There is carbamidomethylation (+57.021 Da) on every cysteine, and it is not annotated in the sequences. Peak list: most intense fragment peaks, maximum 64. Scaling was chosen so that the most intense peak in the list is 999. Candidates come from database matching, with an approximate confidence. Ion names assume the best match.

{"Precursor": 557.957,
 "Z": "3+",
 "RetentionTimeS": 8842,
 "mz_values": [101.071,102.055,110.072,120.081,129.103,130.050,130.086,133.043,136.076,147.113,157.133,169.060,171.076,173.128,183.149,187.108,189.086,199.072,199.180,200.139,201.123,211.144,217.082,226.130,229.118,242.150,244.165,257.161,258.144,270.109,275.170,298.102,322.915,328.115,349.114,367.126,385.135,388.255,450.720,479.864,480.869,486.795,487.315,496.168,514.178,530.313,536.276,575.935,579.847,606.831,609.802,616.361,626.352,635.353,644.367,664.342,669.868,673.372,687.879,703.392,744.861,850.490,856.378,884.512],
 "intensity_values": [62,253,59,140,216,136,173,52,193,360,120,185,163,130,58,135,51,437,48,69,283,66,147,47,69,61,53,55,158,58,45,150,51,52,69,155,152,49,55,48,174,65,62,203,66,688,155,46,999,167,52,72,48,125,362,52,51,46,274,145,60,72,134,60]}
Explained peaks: 147.113 [y1 +K] | 275.170 [y2 +Q] | 388.255 [y3 +L] | 244.165 [y4++ +V] | 616.361 [y5 +E] | 703.392 [y6 +S] | 486.795 [y8++ +RI] | 530.313 [y9++ +S] | 579.847 [y10++ +V] | 644.367 [y11++ +E] | 687.879 [y12++ +S] | 169.060 [b2 +[Gln->pyro-Glu]-QG] | 298.102 [b3 +E] | 385.135 [b4 +S] | 514.178 [b5 +E] | 856.378 [b8 +VSR] | 129.103 [y1-H2O] | 130.086 [y1-NH3] | 257.161 [y2-H2O] | 258.144 [y2-NH3] | 635.353 [y11-H2O++] | 367.126 [b4-H2O] | 496.168 [b5-H2O] | 270.109 [a3] | 173.128 [int. IS-CO] | 187.108 [int. VS] | 189.086 [int. ES-CO] | 199.072 [int. ES-H2O] | 201.123 [int. IS] | 217.082 [int. ES] | 229.118 [int. EV] | 242.150 [int. LQ] | 101.071 [imm Q] | 102.055 [imm E]
ID: [Gln->pyro-Glu]-QGESEVSRISEVLQK
Match confidence: almost certain, 99%
Molecular formula: C70H118N20O27
Share of listed intensity explained: 73%
Bonds covered: 13 of 14
From protein: Cytoskeleton-associated protein 4 (CKAP4, Q07065)
Observed mass: 1670.849 Da

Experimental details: Taxon: Homo sapiens. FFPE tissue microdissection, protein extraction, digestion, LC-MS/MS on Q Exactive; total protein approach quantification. The sample: material: colorectal tissue, microdissected cells (FFPE); clinical group: normal mucosa. The enzyme used for digestion was trypsin. MS/MS fragmentation: HCD.